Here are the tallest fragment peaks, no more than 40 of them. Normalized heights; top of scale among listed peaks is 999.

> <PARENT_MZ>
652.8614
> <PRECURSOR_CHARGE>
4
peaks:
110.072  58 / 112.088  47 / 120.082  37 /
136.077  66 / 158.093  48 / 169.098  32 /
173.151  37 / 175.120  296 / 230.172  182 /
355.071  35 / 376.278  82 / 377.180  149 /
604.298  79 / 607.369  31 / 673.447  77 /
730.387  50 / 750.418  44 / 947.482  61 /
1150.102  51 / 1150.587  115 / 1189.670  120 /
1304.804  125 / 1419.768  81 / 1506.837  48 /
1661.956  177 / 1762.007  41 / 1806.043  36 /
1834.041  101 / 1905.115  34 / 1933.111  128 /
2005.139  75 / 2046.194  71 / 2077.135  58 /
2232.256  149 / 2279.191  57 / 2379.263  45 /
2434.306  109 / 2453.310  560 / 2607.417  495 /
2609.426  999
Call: [+229.1629]-GMADK[+229.1629]LDK[+229.1629]DTAVLADSDR (0.90)
PTMs: a TMT 6/10/11-plex tag on the N-terminus, a TMT 6/10/11-plex tag on K5 and a TMT 6/10/11-plex tag on K8; Molecular formula: C102[13C]12H193N26[15N]3O37S; Intensity explained: 38%; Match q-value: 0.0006; Protein match: Hypothetical outer membrane protein (H16_A2046, Q0KA25); Organism: Cupriavidus necator; Observed mass: 2607.416 Da; Order taken from the database: G1-D4, K5-D7, K8-D9, T10-A11, A14-D15, S16-D17
Annotation: 175.120 y1+, 377.180 y3+, 947.482 y9+, 1419.768 y11+, 2005.139 y14+, 604.298 b4+, 1189.670 b7+, 1661.956 b9+, 1834.041 b11+, 1933.111 b12+, 2046.194 b13+, 2232.256 b15+, 2434.306 b17+, 158.093 y1-NH3+, 1806.043 a11+, 1905.115 a12+, 112.088 imm(R-NH3), 230.172 tag ion

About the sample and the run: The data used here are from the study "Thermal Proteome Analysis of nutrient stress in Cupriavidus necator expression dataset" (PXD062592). The sample was obtained from Cupriavidus necator H16. Recorded for this sample: strain: H16; material: cells. Enzymatic digestion was performed using trypsin. The instrument used was Q Exactive. Fragments with a clear isotope pattern were recalculated as singly charged ions.